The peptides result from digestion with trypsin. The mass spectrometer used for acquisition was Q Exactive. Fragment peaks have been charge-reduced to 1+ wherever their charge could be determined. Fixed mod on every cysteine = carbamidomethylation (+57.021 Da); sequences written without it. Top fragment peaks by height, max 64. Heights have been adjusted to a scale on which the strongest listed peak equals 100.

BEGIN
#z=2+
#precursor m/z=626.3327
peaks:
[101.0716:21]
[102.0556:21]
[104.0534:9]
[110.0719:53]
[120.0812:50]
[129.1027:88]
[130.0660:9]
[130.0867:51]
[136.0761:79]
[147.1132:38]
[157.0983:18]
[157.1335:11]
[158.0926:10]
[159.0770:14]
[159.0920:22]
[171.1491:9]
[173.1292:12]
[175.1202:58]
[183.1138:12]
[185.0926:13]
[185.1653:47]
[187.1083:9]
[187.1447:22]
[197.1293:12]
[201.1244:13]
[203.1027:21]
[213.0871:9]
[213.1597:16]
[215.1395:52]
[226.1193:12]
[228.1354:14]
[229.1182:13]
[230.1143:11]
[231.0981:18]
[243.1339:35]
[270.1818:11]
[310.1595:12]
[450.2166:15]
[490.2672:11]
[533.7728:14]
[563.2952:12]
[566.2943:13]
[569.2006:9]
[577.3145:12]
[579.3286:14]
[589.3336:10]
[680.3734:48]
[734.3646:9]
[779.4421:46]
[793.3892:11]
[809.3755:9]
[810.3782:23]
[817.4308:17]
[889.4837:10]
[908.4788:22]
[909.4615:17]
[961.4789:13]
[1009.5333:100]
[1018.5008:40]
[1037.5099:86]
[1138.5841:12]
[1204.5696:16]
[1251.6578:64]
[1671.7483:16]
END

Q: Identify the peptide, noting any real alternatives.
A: IETEVTQLYR
Assignment confidence: near certain

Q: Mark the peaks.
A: 101.07 -> imm. Q, 102.06 -> imm. E, 136.08 -> imm. Y, 158.09 -> y1-NH3+, 175.12 -> y1+, 215.14 -> a2+, 243.13 -> b2+, 579.33 -> y4+, 680.37 -> y5+, 779.44 -> y6+, 908.48 -> y7+, 1009.53 -> y8+, 1138.58 -> y9+, 1251.66 -> precursor+

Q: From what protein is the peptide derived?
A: Actin, putative (Tb11.02.1380, Q386C6), residues 365 to 374.

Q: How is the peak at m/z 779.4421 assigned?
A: The identity of the m/z 779.4421 peak is y6+: the last 6 residues (VTQLYR), charge 1+.

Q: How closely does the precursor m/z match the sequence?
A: m/z (calc) = 626.3326; error = +0.1 ppm.